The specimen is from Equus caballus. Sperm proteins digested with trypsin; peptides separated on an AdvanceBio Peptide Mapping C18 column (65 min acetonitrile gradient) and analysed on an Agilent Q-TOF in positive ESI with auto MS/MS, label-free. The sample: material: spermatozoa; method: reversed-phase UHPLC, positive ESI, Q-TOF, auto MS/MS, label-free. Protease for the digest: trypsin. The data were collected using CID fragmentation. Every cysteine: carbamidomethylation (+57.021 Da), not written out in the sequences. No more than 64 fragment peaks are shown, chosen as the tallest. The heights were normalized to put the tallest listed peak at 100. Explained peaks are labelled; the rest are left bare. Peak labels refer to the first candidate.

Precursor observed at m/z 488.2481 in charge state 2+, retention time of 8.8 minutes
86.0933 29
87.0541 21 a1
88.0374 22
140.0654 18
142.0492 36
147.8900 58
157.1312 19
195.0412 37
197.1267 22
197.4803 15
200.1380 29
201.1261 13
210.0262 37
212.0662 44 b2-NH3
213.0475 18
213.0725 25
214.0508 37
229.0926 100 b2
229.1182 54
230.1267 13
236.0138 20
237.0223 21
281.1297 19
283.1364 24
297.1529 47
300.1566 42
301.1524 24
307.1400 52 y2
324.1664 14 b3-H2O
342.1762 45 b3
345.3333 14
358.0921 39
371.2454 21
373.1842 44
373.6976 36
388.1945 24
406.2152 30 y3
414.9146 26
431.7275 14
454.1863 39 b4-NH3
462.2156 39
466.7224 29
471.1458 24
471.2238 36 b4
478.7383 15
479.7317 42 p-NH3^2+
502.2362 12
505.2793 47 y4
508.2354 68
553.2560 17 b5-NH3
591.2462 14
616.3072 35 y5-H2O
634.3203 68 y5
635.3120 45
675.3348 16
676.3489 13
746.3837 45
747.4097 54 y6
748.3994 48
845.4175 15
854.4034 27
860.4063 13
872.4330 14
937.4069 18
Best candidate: NNIEVVCK
Certainty: 99%
Modified residues: only the fixed ones
Theoretical neutral mass: 974.4855 Da
Mass error: -4.0 ppm
Share of listed intensity explained: 32%
Cleavages seen: 5 of 7
Neutral mass: 974.482 Da